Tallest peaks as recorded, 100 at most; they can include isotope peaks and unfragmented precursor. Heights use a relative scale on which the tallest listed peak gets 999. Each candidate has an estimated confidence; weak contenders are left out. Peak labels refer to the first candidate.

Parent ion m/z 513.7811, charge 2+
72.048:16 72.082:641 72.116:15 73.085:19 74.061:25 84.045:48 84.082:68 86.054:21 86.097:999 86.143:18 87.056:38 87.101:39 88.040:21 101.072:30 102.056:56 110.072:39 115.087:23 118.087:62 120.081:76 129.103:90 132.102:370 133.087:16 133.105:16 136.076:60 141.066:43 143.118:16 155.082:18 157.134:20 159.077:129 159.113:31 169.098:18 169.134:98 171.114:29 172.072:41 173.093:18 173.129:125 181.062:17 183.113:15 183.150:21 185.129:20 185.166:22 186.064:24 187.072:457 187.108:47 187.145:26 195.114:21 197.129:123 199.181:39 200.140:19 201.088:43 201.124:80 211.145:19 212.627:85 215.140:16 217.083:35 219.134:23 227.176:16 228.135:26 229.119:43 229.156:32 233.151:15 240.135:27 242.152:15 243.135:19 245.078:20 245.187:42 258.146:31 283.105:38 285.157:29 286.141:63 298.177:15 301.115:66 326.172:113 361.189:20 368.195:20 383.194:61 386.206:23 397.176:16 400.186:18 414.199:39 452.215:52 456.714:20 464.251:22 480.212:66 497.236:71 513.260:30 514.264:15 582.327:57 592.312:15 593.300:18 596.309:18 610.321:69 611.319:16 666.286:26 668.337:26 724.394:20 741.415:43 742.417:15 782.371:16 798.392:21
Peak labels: 132.102: y1, 245.187: y2, 741.415: y7, 187.072: b2, 286.141: b3, 383.194: b4, 782.371: b8, 227.176: y2-H2O, 724.394: y7-NH3, 464.251: b5-H2O, 593.300: b6-H2O, 159.077: a2, 258.146: a3, 169.134: VP-CO internal, 172.072: GN internal, 197.129: VP internal, 200.140: NL-CO internal, 201.124: EV-CO internal, 228.135: NL internal, 229.119: EV internal, 283.105: EGN-H2O internal, 285.157: GNL internal, 301.115: EGN internal, 326.172: EVP internal, 400.186: VEGN internal, 414.199: EGNL internal, 497.236: PVEGN internal, 610.321: PVEGNL internal, 72.082: immonium V, 84.045: immonium E-H2O, 86.097: immonium L/I, 87.056: immonium N, 102.056: immonium E, 73.085: immonium V M+1, 87.101: immonium L/I M+1, 133.105: y1 M+1, 611.319: PVEGNL internal M+1, 742.417: y7 M+1
First choice: GEVPVEGNLL (prob. 99%)
Precursor error: +8.1 ppm; Bond coverage: 5 of 9; Protein: Supervillin (SVIL, O95425); Position in protein: 1888-1897; Neutral mass: 1025.548 Da

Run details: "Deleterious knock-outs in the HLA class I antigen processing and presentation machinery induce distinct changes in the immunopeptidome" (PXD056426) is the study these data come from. The specimen is from Homo sapiens. Conditions of this sample: strain: HAP1; material: cultured cells; extract: HLA class I immunopeptides (W6/32 immunoprecipitation). Keep in mind that nobody digested this sample with a protease before measuring it. How were the spectra acquired? On Q Exactive HF, using HCD.